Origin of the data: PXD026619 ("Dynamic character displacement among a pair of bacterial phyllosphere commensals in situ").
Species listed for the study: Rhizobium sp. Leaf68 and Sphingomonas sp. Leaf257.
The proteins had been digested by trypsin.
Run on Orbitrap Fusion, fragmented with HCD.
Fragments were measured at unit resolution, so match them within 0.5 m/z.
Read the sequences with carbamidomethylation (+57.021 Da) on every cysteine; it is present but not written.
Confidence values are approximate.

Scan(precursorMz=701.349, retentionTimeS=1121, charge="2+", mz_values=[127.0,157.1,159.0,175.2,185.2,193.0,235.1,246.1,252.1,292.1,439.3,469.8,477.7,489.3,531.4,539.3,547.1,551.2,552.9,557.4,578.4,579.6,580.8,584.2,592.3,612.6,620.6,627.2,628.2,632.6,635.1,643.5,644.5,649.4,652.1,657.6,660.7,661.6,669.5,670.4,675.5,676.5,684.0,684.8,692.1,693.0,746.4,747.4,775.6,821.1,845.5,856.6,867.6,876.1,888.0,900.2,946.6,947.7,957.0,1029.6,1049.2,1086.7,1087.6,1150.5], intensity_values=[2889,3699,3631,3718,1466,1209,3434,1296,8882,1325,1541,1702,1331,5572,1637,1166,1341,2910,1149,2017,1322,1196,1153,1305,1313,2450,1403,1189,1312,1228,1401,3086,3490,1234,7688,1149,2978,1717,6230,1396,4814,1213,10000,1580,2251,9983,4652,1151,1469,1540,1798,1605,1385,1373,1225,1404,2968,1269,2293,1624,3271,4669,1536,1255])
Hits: {"NHGM[+15.9949]TVAQSTALR": "confident"}
Mods: oxidation on M4
Calculated monoisotopic mass: 1400.6830 Da
Backbone bonds with an ion: 7 of 12
Observed mass: 1400.683 Da
Interpreted peaks: 157.1: y1-H2O, 175.2: y1, 235.1: b2-NH3, 252.1: b2, 292.1: b3-NH3, 439.3: b4-NH3, 539.3: b5-H2O, 557.4: b5, 644.5: y12^2, 675.5: y6, 676.5: y6 iso1, 746.4: y7, 747.4: y7 iso1, 845.5: y8, 946.6: y9, 947.7: y9 iso1, 1150.5: y11